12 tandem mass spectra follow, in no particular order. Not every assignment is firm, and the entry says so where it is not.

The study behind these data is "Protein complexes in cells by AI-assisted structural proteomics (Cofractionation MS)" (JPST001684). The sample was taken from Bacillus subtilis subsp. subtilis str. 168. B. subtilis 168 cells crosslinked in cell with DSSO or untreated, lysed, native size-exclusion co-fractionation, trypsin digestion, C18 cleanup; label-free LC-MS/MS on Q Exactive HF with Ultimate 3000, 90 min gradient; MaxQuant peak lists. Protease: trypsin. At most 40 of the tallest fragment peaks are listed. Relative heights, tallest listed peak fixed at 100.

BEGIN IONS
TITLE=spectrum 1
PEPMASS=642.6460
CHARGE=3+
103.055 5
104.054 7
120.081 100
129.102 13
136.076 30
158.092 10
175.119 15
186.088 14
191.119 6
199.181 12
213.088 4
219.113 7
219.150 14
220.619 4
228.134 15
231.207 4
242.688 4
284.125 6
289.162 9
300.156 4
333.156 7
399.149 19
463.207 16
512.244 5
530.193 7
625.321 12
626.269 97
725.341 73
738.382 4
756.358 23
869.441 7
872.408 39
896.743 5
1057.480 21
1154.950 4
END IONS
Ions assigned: 104.054 imm M | 120.081 imm F | 136.076 imm Y | 158.092 y1-NH3 | 175.119 y1 | 186.088 internal NA | 191.119 internal AF-CO | 213.088 internal PD | 219.113 internal AF | 228.134 internal IN | 284.125 internal PDA | 289.162 y2 | 300.156 internal ADL | 333.156 internal NAF | 399.149 internal PDAD | 463.207 y3 | 530.193 b5 | 625.321 internal PDADLL | 626.269 y4 | 725.341 y5 | 756.358 b7 | 869.441 b8 | 872.408 y6 | 1057.480 y8
Top hit: MPDADLLINAFVYC[+71.0371]NR
Est. probability: 90%

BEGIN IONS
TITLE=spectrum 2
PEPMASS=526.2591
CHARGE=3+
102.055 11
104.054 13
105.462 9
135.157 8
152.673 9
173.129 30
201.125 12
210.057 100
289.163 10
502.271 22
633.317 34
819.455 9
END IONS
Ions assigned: 102.055 imm E | 104.054 imm M | 173.129 a2 | 201.125 b2 | 289.163 y2 | 502.271 y4 | 633.317 y5
Top hit: TVESDVEALMNVNR
Est. probability: 90%
Modified residues: none; Elemental formula: C64H109N19O25S

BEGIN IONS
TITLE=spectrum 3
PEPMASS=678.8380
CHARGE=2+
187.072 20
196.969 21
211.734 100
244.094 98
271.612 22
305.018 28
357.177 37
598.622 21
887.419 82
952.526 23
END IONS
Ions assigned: 244.094 b2 | 357.177 b3 | 887.419 y8
Top hit: ENIISAAHC[+71.0371]ATR
Est. probability: 90%

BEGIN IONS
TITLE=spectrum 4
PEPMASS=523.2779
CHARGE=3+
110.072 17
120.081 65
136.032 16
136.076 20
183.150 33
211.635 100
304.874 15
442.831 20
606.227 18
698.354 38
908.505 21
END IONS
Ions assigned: 120.081 imm F | 136.076 imm Y | 698.354 y6 | 908.505 y8
Top hit: EGFVNIPIMSYAVK
Est. probability: 60%

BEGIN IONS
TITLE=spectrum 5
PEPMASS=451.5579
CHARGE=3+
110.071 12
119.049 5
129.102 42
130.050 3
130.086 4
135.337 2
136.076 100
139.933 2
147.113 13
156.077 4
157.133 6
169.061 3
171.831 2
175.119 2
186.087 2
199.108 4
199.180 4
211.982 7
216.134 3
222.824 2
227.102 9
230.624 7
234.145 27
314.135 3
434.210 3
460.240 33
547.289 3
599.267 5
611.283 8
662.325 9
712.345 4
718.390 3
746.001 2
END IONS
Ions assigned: 129.102 y1-H2O | 130.086 y1-NH3 | 136.076 imm Y | 147.113 y1 | 199.108 internal PE-CO | 216.134 y2-H2O | 227.102 internal PE | 230.624 y4++ | 234.145 y2 | 314.135 internal PES | 460.240 y4 | 599.267 b5-H2O | 712.345 b6-H2O | 718.390 y6-H2O
Top hit: EEKTELYPESK
Est. probability: 90%
Modified residues: none; Elemental formula: C59H93N13O23

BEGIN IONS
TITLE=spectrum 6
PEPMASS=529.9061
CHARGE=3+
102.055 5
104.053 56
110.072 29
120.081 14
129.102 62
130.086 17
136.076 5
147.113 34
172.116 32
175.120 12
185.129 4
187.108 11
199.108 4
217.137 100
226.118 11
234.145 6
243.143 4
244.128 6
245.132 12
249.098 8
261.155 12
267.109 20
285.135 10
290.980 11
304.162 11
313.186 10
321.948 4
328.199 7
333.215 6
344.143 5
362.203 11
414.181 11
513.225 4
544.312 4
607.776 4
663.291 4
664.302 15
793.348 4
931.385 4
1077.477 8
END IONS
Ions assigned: 102.055 imm E | 104.053 imm M | 110.072 imm H | 120.081 imm F | 129.102 y1-H2O | 130.086 y1-NH3 | 147.113 y1 | 217.137 a2 | 243.143 y2-H2O | 244.128 y2-NH3 | 245.132 b2 | 249.098 internal EH-H2O | 261.155 y2 | 267.109 internal EH | 285.135 internal HF | 362.203 y3 | 607.776 y10++ | 663.291 y11-H2O++ | 664.302 y6 | 793.348 y7 | 1077.477 y9
Top hit: MLEHFHEGNMTNK
Est. probability: 99%
Modified residues: none; Elemental formula: C67H102N20O21S2

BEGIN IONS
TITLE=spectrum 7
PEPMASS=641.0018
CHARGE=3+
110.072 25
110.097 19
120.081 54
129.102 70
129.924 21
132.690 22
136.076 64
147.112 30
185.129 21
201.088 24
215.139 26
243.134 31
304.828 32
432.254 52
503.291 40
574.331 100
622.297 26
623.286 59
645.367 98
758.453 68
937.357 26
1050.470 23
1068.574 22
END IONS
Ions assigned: 136.076 imm Y | 185.129 internal AI | 215.139 a2 | 243.134 b2 | 432.254 y4 | 503.291 y5 | 574.331 y6 | 645.367 y7 | 758.453 y8 | 1050.470 b9
Top hit: LETEDYDAIILAAAGLSR
Est. probability: 90%
Modified residues: none; Elemental formula: C84H137N21O30

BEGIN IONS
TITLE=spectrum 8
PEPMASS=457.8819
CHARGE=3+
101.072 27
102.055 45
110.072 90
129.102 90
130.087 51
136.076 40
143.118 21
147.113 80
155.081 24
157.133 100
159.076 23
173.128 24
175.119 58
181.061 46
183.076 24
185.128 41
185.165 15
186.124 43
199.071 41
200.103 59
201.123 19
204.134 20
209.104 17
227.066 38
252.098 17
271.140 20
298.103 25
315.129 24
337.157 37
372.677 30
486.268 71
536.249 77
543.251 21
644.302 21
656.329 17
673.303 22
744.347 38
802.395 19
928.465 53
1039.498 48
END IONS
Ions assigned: 101.072 imm Q | 102.055 a1 | 110.072 imm H | 129.102 y1-H2O | 130.087 y1-NH3 | 147.113 y1 | 157.133 internal AI-CO | 159.076 internal TG | 185.128 internal AI | 186.124 y2-H2O | 200.103 internal AQ | 204.134 y2 | 209.104 internal AH | 227.066 b2-H2O | 271.140 internal AQA | 298.103 b3-H2O | 315.129 internal DAQ | 337.157 y6++ | 372.677 y7++ | 536.249 y5 | 673.303 y6 | 744.347 y7 | 928.465 y9 | 1039.498 y10-NH3
Top hit: EDAQAIAHGC[+71.0371]TGK
Est. probability: 90%

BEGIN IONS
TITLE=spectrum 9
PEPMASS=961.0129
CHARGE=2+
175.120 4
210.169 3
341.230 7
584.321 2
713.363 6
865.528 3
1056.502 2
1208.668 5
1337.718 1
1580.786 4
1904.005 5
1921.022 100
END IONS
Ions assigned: 175.120 y1 | 341.230 b3 | 584.321 y4 | 713.363 y5 | 865.528 b8 | 1056.502 y8 | 1208.668 b11 | 1337.718 b12 | 1580.786 y13 | 1921.022 prec
Top hit: ALRPIAKDEVDEYFVR
Est. probability: 90%
Modified residues: none; Elemental formula: C87H137N23O26

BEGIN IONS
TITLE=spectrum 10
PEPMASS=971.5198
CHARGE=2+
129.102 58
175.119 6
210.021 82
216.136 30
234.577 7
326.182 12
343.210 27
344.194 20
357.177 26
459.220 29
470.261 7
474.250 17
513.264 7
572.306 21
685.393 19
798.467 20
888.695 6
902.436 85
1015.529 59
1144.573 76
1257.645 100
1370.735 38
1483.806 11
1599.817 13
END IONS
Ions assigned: 175.119 y1 | 216.136 b2 | 326.182 b3-H2O | 343.210 y3 | 344.194 b3 | 357.177 internal QDL | 459.220 b4 | 470.261 internal QDLL | 474.250 y4 | 572.306 b5 | 685.393 b6 | 798.467 b7 | 902.436 y8 | 1015.529 y9 | 1144.573 y10 | 1257.645 y11 | 1370.735 y12 | 1483.806 y13 | 1599.817 b14
Top hit: SKQDLLLEIGLEEMPAR
Est. probability: 99%
Modified residues: none; Elemental formula: C84H144N22O28S

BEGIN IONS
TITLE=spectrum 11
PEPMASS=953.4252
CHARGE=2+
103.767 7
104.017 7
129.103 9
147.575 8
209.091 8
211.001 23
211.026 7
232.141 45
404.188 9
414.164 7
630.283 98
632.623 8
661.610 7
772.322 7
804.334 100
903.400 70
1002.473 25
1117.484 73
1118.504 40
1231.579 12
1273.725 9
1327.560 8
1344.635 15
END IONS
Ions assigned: 129.103 a2 | 232.141 y2 | 404.188 y4 | 630.283 y6 | 772.322 b8-NH3 | 804.334 y7 | 903.400 y8 | 1002.473 y9 | 1117.484 y10 | 1344.635 y12
Top hit: GVSGSC[+71.0371]NIDVVC[+71.0371]PEGDGR
Est. probability: 90%

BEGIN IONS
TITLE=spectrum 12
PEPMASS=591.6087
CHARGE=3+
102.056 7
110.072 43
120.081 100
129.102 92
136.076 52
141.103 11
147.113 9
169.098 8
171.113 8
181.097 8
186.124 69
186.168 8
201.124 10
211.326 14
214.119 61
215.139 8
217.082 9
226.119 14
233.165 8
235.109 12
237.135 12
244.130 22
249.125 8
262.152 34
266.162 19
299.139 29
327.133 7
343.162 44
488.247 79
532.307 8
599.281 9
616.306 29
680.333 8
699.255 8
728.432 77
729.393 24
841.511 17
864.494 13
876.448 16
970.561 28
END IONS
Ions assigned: 102.056 imm E | 120.081 imm F | 136.076 imm Y | 262.152 y2 | 299.139 a2 | 327.133 b2 | 488.247 y4 | 599.281 y5-NH3 | 616.306 y5 | 699.255 b5 | 729.393 y6 | 876.448 y7
Top hit: YYEENPTFIQPESR
Est. probability: 99%
Modified residues: none; Elemental formula: C80H113N19O27